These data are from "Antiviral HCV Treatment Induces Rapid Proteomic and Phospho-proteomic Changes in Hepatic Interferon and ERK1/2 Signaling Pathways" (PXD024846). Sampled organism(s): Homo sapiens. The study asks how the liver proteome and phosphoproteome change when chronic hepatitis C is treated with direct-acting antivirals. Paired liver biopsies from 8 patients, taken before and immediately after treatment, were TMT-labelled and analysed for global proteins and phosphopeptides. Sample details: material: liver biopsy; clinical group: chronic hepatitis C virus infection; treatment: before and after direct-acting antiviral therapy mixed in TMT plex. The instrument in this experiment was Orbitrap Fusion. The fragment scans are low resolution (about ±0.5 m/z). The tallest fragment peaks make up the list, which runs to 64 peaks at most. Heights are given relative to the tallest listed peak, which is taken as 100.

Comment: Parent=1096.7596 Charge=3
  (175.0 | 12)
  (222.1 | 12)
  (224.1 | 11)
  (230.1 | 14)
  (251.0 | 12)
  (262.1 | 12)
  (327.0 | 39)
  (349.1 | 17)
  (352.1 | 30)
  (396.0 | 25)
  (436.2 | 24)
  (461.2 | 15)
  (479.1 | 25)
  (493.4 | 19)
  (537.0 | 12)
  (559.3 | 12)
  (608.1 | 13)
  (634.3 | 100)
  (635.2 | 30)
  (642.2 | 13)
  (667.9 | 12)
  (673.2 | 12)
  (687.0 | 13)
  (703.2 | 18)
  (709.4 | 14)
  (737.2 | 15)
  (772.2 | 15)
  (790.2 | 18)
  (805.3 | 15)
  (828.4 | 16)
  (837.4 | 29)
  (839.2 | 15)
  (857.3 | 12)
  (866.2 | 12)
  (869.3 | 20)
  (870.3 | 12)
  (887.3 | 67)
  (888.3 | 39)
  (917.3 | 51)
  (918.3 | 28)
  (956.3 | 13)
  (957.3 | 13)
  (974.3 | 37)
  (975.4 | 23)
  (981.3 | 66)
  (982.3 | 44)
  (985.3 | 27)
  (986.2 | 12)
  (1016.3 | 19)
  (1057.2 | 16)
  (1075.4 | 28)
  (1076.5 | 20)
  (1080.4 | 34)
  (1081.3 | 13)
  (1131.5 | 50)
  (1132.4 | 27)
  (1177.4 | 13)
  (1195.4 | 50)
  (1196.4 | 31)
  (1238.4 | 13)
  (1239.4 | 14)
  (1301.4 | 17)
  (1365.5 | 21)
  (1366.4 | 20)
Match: [+229.1629]-SGSM[+15.9949]EEDVDTS[+79.9663]PGGDYYTSPSS[+79.9663]PTSSSR, probability 0.85; alternatively [+229.1629]-SGSM[+15.9949]EEDVDT[+79.9663]SPGGDYYTSPSS[+79.9663]PTSSSR, probability 0.05
PTMs: a TMT 6/10/11-plex tag on the N-terminus, oxidation on M4, phosphorylation on S11 and phosphorylation on S22 | Formula: C124[13C]4H197N32[15N]O62P2S | Mass error: -0.2 ppm | Cleavages seen: 13 of 27 | Organism: Homo sapiens
Fragment assignments under the best match:
  (175.0 | 12) <y1 or y3(2+)>
  (222.1 | 12) <unknown>
  (224.1 | 11) <unknown>
  (230.1 | 14) <unknown>
  (251.0 | 12) <unknown>
  (262.1 | 12) <y2>
  (327.0 | 39) <unknown>
  (349.1 | 17) <y3>
  (352.1 | 30) <y7-H3PO4(2+)>
  (396.0 | 25) <unknown>
  (436.2 | 24) <y4>
  (461.2 | 15) <b3>
  (479.1 | 25) <unknown>
  (493.4 | 19) <y9(2+)>
  (537.0 | 12) <unknown>
  (559.3 | 12) <unknown>
  (608.1 | 13) <b4>
  (634.3 | 100) <y6>
  (635.2 | 30) <y6 M+1>
  (642.2 | 13) <unknown>
  (667.9 | 12) <unknown>
  (673.2 | 12) <unknown>
  (687.0 | 13) <unknown>
  (703.2 | 18) <y7-H3PO4>
  (709.4 | 14) <unknown>
  (737.2 | 15) <b5>
  (772.2 | 15) <unknown>
  (790.2 | 18) <y8-H3PO4>
  (805.3 | 15) <unknown>
  (828.4 | 16) <unknown>
  (837.4 | 29) <unknown>
  (839.2 | 15) <unknown>
  (857.3 | 12) <unknown>
  (866.2 | 12) <b6>
  (869.3 | 20) <unknown>
  (870.3 | 12) <unknown>
  (887.3 | 67) <y9-H3PO4>
  (888.3 | 39) <y8>
  (917.3 | 51) <unknown>
  (918.3 | 28) <unknown>
  (956.3 | 13) <unknown>
  (957.3 | 13) <unknown>
  (974.3 | 37) <y10-H3PO4>
  (975.4 | 23) <y10-H3PO4 M+1>
  (981.3 | 66) <b7>
  (982.3 | 44) <b7 M+1>
  (985.3 | 27) <y9>
  (986.2 | 12) <y9 M+1>
  (1016.3 | 19) <unknown>
  (1057.2 | 16) <unknown>
  (1075.4 | 28) <y11-H3PO4>
  (1076.5 | 20) <y11-H3PO4 M+1>
  (1080.4 | 34) <b8>
  (1081.3 | 13) <b8 M+1>
  (1131.5 | 50) <unknown>
  (1132.4 | 27) <unknown>
  (1177.4 | 13) <b9-H2O>
  (1195.4 | 50) <b9>
  (1196.4 | 31) <b9 M+1>
  (1238.4 | 13) <y12-H3PO4>
  (1239.4 | 14) <unknown>
  (1301.4 | 17) <unknown>
  (1365.5 | 21) <b11-H3PO4 or y25-H3PO4(2+)>
  (1366.4 | 20) <unknown>